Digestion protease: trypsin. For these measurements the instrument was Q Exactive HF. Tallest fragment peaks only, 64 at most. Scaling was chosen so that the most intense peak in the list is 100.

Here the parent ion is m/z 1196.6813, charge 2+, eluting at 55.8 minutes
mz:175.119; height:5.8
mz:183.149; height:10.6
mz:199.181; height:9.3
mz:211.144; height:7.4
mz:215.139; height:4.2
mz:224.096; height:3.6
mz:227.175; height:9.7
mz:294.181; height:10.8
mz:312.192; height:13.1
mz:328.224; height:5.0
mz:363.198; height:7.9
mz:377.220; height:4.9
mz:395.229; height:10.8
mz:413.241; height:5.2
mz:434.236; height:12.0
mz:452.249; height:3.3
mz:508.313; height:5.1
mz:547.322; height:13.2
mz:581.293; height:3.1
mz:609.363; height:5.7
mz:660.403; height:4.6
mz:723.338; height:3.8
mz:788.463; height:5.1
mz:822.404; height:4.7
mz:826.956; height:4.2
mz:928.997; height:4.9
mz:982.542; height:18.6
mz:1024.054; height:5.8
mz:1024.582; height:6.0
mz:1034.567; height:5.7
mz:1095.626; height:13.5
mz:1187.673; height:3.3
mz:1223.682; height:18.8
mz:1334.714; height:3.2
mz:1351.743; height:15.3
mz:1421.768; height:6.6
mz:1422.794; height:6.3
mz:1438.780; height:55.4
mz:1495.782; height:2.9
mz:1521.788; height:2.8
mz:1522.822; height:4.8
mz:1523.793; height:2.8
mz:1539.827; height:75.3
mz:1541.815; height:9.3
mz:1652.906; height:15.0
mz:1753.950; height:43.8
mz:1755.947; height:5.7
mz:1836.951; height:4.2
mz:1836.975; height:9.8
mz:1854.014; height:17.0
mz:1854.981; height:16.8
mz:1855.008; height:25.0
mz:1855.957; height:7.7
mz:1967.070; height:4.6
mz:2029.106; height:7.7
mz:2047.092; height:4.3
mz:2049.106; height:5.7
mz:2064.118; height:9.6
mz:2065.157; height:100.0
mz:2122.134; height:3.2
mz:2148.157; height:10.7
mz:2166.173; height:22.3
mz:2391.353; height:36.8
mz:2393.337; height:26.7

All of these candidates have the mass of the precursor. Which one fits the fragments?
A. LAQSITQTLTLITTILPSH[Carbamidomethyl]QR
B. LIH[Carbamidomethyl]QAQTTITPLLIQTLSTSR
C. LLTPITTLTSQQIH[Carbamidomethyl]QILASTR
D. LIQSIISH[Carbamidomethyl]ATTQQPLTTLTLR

LLTPITTLTSQQIH[Carbamidomethyl]QILASTR, choice C. How many b and y ions match? 1 for A, 4 for B, 20 for C and 3 for D.

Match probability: 0.90
Peak assignments: 175.119 is y1; 363.198 is y3; 434.236 is y4; 547.322 is y5; 660.403 is y6; 788.463 is y7; 982.542 is y8; 1095.626 is y9; 1223.682 is y10; 1351.743 is y11; 1438.780 is y12; 1539.827 is y13; 1652.906 is y14; 826.956 is y14^2+; 1753.950 is y15; 1855.008 is y16; 2065.157 is y18; 2166.173 is y19; 227.175 is b2; 328.224 is b3; 1334.714 is y11-17; 1836.975 is y16-18; 2148.157 is y19-18; 199.181 is a2; 1187.673 is precursor-18^2+; 183.149 is int. PI-28; 211.144 is int. PI; 215.139 is int. LT; 294.181 is int. LTP-18; 312.192 is int. LTP; 413.241 is int. TPIT